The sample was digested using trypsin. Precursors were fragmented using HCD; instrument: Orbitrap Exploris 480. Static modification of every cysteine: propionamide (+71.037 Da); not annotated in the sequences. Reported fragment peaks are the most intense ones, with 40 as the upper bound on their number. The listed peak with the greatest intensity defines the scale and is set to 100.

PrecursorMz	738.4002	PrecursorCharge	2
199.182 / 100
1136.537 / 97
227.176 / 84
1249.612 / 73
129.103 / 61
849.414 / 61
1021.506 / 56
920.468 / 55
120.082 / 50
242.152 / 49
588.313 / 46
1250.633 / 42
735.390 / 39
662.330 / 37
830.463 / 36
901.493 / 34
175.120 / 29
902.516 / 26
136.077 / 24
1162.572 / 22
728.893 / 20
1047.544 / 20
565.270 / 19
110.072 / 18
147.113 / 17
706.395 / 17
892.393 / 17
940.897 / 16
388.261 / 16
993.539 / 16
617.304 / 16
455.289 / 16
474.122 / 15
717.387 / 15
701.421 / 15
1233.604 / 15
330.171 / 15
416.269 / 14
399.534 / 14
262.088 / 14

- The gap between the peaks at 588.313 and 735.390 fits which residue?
  Spacing 147.077 -> phenylalanine (F), residue mass 147.068.

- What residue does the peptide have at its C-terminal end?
  Arginine, R.

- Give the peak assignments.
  {"a2": 199.182, "y10": 1136.537, "b2": 227.176, "y11": 1249.612, "y7": 849.414, "y9": 1021.506, "y8": 920.468, "immonium F": 120.082, "int QL": 242.152, "y5": 588.313, "y6": 735.390, "y1": 175.120, "b4": 455.289, "y3": 416.269}

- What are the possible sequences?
  #1 LLLDTANFGDQLR, 0.99